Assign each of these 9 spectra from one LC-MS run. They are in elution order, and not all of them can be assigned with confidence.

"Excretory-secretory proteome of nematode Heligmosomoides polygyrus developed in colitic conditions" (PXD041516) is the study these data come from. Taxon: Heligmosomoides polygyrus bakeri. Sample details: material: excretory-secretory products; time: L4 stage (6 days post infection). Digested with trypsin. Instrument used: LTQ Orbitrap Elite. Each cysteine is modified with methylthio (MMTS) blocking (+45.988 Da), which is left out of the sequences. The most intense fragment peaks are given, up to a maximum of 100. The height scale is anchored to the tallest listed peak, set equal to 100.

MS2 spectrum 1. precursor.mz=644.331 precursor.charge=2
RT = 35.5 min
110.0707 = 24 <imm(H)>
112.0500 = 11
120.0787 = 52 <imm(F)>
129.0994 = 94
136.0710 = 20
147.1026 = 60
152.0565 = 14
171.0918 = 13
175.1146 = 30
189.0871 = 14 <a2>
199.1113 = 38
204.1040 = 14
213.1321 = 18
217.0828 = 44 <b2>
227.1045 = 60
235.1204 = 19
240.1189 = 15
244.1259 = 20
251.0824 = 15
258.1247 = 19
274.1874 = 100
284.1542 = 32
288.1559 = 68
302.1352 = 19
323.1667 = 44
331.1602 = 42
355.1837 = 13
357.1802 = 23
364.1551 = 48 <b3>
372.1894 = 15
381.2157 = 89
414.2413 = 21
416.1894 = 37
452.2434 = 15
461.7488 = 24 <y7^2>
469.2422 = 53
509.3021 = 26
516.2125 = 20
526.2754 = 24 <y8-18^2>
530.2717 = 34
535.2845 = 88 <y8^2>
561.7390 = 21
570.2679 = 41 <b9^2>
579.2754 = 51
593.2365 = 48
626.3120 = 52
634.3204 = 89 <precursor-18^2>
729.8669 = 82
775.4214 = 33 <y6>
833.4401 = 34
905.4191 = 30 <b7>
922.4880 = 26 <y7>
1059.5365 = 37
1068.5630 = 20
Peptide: TDFFEHKPHK isolated at M+2
Certainty: 90%

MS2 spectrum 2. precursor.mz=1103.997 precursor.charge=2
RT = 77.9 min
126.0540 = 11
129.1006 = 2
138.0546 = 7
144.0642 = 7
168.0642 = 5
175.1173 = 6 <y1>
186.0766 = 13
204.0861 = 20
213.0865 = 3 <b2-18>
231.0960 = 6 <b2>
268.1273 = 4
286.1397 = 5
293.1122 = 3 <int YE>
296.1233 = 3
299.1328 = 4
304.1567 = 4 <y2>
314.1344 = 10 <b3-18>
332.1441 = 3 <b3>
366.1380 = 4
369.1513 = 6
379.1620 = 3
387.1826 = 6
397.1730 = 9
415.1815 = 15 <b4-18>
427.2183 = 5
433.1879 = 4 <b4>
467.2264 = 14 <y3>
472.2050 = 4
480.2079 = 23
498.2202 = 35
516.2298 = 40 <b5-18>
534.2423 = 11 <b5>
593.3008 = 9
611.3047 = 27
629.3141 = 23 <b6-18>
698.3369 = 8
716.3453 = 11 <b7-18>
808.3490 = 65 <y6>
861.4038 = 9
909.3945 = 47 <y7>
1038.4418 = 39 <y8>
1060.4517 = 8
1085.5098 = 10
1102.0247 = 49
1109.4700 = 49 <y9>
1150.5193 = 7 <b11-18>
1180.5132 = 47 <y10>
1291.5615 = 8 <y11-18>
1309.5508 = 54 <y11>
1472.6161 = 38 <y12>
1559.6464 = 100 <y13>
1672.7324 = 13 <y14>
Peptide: ETTTTISYEAAETPEDYER isolated at M+1
Certainty: 90%

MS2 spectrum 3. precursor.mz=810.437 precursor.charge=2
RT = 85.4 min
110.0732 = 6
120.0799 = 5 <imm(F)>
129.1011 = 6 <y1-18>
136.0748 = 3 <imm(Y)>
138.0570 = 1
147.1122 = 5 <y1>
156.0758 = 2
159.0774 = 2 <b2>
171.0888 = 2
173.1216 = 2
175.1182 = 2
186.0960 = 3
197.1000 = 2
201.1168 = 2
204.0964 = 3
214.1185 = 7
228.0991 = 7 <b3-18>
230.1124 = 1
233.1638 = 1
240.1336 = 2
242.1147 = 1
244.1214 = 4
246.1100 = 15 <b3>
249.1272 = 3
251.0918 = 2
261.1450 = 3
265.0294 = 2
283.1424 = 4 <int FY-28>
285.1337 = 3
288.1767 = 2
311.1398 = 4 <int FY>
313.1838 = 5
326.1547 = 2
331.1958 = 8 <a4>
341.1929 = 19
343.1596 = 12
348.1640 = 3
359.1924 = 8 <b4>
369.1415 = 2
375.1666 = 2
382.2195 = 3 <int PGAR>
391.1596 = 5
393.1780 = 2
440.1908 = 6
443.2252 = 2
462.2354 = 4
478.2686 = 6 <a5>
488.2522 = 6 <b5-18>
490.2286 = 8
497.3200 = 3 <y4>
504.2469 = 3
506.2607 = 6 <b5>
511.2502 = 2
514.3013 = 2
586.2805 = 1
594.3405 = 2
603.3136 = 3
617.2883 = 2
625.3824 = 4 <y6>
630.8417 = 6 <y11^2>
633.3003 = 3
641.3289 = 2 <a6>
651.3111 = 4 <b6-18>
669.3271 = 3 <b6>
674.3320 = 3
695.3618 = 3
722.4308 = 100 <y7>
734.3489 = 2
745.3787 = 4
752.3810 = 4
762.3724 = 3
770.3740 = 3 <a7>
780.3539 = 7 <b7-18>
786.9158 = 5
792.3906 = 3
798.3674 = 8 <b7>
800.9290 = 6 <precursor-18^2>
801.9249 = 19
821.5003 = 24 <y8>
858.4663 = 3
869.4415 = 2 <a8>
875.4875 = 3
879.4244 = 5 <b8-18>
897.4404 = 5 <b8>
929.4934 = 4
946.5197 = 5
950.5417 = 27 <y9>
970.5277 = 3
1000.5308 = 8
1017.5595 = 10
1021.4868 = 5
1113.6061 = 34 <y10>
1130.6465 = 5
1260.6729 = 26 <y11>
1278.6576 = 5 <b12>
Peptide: TGSIFYEVPGARPPK isolated at M+1
Certainty: 99%

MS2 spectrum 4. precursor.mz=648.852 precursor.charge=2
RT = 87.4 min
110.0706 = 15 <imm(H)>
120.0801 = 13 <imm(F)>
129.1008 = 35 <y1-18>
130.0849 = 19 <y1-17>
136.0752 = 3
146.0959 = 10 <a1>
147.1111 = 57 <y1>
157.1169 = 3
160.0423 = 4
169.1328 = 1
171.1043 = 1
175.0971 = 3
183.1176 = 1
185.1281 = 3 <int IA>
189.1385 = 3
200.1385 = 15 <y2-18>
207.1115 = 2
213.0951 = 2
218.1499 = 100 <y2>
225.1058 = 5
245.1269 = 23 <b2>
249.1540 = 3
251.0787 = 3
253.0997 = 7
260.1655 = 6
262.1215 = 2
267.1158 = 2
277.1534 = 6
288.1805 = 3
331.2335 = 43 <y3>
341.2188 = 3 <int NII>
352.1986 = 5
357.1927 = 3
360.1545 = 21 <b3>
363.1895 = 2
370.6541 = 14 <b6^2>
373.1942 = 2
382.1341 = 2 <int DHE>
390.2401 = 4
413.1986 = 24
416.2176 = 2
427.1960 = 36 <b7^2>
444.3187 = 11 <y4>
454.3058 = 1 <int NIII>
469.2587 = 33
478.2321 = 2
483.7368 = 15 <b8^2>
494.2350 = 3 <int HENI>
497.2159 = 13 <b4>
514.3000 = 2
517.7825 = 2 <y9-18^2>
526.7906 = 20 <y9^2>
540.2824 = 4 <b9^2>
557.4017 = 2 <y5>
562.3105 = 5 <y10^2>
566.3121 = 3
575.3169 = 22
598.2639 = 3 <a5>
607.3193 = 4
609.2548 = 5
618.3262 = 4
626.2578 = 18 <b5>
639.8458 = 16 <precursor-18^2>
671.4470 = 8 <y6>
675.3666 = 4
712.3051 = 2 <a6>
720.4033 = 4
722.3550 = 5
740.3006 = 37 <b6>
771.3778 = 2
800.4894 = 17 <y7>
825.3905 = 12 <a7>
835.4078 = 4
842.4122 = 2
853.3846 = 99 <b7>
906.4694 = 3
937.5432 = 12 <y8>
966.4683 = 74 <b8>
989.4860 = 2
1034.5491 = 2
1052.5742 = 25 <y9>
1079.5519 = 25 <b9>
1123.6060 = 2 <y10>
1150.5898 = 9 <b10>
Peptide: [Delta:H(2)C(2)]-FADHENIIIAK
Certainty: 90%

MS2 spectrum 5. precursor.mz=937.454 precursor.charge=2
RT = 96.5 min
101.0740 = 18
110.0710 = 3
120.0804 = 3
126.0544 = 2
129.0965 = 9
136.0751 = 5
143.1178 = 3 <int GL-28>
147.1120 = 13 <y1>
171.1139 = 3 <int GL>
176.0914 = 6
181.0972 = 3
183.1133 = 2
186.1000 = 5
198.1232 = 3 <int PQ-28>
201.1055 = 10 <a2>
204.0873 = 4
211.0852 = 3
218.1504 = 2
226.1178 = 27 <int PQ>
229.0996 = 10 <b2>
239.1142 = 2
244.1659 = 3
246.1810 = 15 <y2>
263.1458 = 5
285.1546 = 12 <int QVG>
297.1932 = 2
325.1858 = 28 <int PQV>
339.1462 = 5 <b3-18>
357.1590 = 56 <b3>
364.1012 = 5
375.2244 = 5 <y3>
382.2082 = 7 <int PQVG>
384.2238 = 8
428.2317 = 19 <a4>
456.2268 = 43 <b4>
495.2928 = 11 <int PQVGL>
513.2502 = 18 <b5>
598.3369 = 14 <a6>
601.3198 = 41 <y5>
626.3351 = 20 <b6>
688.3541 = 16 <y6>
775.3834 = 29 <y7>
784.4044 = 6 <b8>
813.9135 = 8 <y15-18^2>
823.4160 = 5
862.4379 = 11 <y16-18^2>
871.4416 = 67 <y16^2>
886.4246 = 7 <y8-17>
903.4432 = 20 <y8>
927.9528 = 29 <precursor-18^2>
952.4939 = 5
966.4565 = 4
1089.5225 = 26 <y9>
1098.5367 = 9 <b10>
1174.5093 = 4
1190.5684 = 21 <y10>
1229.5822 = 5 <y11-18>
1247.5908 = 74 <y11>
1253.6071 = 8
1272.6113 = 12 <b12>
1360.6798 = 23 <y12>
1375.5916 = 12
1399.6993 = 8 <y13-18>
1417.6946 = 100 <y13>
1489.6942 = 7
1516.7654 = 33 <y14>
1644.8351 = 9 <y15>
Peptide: MPQVGLGTWQSSPEEVK isolated at M+1
Certainty: 90%

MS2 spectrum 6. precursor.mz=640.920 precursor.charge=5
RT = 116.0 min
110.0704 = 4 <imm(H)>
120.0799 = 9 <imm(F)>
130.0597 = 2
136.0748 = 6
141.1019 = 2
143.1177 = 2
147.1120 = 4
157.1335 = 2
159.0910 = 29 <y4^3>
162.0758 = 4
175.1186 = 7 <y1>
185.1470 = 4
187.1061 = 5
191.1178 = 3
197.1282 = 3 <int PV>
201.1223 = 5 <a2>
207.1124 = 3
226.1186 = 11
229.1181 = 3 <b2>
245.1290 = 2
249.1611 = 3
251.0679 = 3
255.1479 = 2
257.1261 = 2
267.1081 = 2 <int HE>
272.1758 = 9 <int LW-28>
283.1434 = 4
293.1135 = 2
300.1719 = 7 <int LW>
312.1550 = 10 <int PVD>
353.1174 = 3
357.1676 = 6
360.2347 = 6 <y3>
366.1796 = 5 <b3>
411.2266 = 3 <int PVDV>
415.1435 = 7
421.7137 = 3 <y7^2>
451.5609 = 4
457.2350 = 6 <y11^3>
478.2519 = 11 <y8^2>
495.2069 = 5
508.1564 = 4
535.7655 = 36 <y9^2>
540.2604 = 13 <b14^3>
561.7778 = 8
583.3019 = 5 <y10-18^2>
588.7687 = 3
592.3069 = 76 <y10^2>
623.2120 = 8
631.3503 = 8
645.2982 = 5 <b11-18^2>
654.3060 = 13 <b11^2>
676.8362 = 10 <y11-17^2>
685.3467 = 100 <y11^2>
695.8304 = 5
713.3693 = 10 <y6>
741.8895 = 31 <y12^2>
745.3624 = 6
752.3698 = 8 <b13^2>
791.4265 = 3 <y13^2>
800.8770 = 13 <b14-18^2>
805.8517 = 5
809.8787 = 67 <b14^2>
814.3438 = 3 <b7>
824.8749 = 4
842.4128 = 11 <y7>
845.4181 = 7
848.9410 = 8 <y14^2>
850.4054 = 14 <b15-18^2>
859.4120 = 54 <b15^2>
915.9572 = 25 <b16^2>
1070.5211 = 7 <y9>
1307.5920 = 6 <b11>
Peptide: EVHEGFDKHDIPVDVLWLDIEHTDGKR isolated at M+1
Certainty: 99%

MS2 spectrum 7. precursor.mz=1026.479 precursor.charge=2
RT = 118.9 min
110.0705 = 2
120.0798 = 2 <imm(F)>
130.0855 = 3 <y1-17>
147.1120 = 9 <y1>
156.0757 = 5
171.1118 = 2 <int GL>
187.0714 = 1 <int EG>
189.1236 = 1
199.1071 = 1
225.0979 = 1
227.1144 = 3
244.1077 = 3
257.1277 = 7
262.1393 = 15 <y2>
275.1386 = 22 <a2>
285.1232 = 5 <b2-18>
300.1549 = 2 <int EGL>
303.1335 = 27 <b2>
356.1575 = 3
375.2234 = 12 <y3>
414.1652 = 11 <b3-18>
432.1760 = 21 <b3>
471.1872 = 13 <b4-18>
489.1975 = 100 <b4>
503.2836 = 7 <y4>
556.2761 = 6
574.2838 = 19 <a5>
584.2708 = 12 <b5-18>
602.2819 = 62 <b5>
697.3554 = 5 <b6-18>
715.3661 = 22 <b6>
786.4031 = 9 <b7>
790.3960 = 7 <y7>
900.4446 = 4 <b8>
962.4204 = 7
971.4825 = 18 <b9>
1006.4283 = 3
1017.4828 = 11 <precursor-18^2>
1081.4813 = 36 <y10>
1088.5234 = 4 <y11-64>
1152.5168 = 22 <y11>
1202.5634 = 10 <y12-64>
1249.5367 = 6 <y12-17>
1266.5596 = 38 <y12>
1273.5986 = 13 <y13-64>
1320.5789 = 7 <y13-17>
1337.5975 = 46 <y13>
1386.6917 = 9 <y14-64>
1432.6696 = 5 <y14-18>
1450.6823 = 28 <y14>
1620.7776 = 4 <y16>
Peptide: [Delta:H(2)C(2)]-EFEGLLANAGSM[Oxidation]TDAQIDK
Certainty: 80%

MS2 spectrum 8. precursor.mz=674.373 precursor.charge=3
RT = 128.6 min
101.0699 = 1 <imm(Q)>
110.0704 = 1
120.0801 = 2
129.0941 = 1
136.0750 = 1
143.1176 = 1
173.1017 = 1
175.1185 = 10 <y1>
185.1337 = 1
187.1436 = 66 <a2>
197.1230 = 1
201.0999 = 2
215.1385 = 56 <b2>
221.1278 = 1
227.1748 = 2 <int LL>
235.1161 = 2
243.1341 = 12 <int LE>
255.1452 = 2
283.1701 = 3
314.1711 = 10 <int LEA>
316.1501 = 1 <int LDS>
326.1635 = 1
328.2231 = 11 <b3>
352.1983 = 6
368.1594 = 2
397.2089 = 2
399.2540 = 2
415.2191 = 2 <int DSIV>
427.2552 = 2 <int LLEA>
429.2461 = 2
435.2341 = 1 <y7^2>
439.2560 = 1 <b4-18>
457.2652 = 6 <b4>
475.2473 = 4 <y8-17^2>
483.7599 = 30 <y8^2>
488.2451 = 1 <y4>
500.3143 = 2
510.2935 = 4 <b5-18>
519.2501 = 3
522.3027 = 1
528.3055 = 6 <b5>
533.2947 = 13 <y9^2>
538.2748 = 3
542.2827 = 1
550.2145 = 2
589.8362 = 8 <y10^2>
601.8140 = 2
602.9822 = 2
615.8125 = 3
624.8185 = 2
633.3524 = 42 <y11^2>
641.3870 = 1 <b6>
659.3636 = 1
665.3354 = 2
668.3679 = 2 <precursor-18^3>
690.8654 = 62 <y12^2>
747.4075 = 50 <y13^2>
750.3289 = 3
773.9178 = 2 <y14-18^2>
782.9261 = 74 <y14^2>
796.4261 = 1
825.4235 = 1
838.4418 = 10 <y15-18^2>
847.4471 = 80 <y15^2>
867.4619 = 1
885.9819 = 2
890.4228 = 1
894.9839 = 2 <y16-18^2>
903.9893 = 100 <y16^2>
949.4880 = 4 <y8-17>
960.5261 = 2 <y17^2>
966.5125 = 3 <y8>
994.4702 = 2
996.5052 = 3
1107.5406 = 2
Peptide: TLLEALDSIVPPQRPTDR
Certainty: 99%

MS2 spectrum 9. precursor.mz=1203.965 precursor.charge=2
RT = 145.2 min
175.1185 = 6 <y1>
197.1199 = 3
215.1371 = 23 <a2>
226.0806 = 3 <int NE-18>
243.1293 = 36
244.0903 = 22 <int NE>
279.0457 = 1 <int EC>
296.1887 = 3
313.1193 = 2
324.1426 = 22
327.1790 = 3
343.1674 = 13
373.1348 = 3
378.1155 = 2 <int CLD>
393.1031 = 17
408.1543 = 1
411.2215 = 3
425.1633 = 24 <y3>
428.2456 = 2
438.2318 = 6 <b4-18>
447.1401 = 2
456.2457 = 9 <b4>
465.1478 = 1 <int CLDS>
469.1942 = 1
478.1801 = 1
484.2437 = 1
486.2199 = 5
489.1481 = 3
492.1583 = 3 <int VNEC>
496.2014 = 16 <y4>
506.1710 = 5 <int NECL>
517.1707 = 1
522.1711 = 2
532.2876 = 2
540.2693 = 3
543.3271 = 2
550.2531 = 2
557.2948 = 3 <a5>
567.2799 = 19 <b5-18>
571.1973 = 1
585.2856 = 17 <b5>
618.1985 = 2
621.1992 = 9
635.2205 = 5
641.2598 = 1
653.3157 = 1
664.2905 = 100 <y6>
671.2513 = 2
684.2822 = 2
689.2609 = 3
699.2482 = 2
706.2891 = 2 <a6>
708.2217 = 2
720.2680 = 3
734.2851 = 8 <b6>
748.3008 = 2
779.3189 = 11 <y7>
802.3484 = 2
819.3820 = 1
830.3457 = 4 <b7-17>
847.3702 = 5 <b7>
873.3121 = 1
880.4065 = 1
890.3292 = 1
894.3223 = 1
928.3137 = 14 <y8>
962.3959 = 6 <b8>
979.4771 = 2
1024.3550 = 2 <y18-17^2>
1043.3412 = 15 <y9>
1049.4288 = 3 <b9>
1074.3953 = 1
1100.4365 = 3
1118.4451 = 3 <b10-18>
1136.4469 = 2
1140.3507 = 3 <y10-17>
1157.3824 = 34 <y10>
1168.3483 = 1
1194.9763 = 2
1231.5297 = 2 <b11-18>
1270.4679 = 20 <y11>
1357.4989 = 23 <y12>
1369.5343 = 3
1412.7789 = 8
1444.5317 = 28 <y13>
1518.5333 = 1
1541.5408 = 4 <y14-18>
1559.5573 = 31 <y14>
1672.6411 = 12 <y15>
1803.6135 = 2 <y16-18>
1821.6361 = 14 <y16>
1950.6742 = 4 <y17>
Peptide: ELVNECLDSSLNDCDPAATCR isolated at M+1
Certainty: 99%